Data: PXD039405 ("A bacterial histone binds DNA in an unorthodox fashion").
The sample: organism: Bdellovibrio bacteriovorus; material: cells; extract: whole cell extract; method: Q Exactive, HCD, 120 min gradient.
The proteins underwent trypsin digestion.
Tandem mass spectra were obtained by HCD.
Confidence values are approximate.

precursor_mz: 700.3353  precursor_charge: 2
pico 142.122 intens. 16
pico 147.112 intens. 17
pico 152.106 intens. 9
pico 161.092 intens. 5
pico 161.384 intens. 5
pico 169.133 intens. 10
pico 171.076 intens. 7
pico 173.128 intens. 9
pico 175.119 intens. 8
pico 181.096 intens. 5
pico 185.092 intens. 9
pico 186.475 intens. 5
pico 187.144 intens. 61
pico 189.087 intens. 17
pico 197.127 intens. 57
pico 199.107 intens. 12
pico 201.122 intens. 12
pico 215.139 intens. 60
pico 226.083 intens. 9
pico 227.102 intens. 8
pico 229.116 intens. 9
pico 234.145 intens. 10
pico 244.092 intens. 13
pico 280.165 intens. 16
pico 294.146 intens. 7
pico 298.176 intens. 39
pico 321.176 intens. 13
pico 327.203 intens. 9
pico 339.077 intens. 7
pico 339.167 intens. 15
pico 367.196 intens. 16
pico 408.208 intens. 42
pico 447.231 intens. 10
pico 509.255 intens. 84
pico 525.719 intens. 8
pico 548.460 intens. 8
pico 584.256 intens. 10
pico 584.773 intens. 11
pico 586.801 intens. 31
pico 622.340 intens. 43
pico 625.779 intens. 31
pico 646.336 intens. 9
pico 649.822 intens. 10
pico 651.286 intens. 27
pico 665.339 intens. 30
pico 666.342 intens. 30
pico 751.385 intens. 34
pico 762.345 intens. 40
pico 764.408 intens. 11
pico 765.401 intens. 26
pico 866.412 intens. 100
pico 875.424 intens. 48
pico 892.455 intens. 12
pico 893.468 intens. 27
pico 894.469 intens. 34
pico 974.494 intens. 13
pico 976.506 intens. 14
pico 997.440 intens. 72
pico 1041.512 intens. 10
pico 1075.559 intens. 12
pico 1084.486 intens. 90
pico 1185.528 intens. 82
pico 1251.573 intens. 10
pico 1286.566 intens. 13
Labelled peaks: 147.112 y1, 161.092 int. TS-CO, 171.076 int. TS-H2O, 187.144 a2, 189.087 int. TS, 197.127 b2-H2O, 215.139 b2, 234.145 y2, 298.176 b3-H2O, 321.176 y3, 408.208 y4, 509.255 y5, 584.256 y11-H2O^2+, 622.340 y6, 751.385 y7, 866.412 y8, 997.440 y9, 1084.486 y10, 1185.528 y11, 1286.566 y12
Top candidate: LTTSMDEITSSSK
Chance of being right: 99%
Other contenders: nothing close
Chemical formula: C56H98N14O25S
Calculated monoisotopic mass: 1398.6548 Da
From protein: Chemotaxis protein (B9G79_03390, A0A1Z3N5B9)
Organism: Bdellovibrio bacteriovorus
Order taken from the database: none